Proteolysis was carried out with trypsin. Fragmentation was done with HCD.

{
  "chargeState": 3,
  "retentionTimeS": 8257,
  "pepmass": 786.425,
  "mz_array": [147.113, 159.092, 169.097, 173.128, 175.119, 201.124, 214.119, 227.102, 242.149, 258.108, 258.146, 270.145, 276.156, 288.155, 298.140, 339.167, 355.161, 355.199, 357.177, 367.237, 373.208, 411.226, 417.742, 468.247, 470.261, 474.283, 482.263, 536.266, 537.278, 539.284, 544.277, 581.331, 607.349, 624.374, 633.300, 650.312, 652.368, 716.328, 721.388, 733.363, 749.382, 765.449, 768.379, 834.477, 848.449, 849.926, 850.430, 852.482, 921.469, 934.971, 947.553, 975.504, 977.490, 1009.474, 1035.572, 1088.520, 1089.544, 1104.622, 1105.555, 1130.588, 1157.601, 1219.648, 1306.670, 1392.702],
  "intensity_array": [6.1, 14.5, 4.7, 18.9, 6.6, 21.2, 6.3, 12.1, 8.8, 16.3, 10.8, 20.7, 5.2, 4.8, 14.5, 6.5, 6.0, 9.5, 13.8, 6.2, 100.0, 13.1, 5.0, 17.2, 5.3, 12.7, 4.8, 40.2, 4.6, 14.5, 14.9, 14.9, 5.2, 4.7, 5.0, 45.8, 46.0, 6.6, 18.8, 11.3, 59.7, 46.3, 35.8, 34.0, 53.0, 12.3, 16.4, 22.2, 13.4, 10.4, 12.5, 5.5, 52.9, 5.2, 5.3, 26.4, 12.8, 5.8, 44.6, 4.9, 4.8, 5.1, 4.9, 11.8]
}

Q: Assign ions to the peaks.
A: y1+ at 147.113; y2+ at 276.156; y3+ at 373.208; y4+ at 536.266; y5+ at 650.312; y6+ at 749.382; y7+ at 848.449; y8+ at 977.490; y9+ at 1105.555; y12+ at 1392.702; b5+ at 468.247; b6+ at 581.331; b7+ at 652.368; b8+ at 765.449; b9+ at 852.482; y2-H2O+ at 258.146; y3-H2O+ at 355.199; y9-NH3+ at 1088.520; y9-H2O++ at 544.277; b9-H2O+ at 834.477; b10-H2O+ at 947.553; a7+ at 624.374; internal PA at 169.097; internal IS-CO at 173.128; internal IS at 201.124; internal VN at 214.119; internal PE at 227.102; internal LQ at 242.149; internal QE at 258.108; internal SIS-H2O at 270.145; internal SIS at 288.155; internal PAE at 298.140; internal QEV-H2O at 339.167; internal GPAE at 355.161; internal QEV at 357.177; internal PAEL at 411.226; internal LQEV at 470.261; internal PAELA at 482.263

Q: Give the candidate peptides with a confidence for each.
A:
  LGPAELAISISSLQEVVNYPEK [almost certain]

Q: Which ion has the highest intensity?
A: The peak at m/z 373.208 is the ion y3+, which here means the last 3 residues (PEK), charge 1+.